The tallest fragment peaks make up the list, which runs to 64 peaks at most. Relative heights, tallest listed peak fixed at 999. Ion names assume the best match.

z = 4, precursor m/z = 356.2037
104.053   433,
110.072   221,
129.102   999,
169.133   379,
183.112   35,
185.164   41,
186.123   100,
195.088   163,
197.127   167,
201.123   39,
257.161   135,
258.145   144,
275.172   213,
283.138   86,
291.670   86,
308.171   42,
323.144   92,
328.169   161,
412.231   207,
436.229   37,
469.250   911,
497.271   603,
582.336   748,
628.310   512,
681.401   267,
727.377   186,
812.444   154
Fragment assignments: 275.172 y2; 412.231 y3; 469.250 y4; 582.336 y5; 291.670 y5^2; 681.401 y6; 812.444 y7; 129.102 y1-H2O; 257.161 y2-H2O; 497.271 b10-NH3^2; 201.123 a2; 258.145 a3; 169.133 int. PV-CO; 186.123 int. GK; 195.088 int. GH; 197.127 int. PV; 308.171 int. IGH; 323.144 int. GHQ; 328.169 int. PVM; 436.229 int. IGHQ; 104.053 Imm-M; 110.072 Imm-H
Call: LDGKPVMVIGHQK - 0.99
Mods: none | Calculated monoisotopic mass: 1420.7861 Da | Mass error: -0.3 ppm | Explained intensity: 88% | Bond coverage: 6 of 12 | Organism: Pseudomonas putida | Observed mass: 1420.786 Da

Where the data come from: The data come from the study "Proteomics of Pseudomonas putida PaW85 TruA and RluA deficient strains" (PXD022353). The analysed material came from Pseudomonas putida KT2440. Sample details: strain: PaW85 (KT2440 isogenic); material: whole cells; genotype: wild type; medium: M9 glucose + casamino acids; time: mid-log phase. The enzyme used for digestion was trypsin. The instrument in this experiment was LTQ Orbitrap XL.